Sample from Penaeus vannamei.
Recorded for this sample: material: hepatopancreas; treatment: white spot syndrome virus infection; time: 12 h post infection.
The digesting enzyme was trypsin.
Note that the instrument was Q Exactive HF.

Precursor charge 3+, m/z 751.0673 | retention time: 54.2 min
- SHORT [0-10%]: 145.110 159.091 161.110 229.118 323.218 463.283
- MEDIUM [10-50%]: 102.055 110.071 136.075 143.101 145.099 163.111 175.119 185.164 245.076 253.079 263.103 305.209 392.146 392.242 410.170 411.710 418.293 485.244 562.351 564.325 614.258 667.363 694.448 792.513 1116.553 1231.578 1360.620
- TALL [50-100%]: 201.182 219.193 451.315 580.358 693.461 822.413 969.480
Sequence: [iTRAQ8plex]-SATEEFFDEVVLEK[iTRAQ8plex]
P(correct): 99%
Other possibilities: none
Modifications: an iTRAQ 8-plex tag on the N-terminus and an iTRAQ 8-plex tag on K14 | Formula: C88[13C]14H159N21[15N]2O33 | Calculated mass: 2250.1881 Da | Matched intensity: 58% | Bond coverage: 11 of 13 | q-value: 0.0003 | Taxon: Penaeus vannamei | Order not fixed by the main ion series: V11-L12
Annotation: imm(E) 102.055; int(EV) 229.118; int(DE) 245.076; int(FD) 263.103; cleaved tag 305.209; int(FDE) 392.146; b(1)+ 392.242; int(FFD) 410.170; y(1)+ 451.315; b(2)+ 463.283; y(2)-H2O+ 562.351; b(3)+ 564.325; y(2)+ 580.358; y(4)+ 792.513; b(5)+ 822.413; b(6)+ 969.480; b(7)+ 1116.553; b(8)+ 1231.578; b(9)+ 1360.620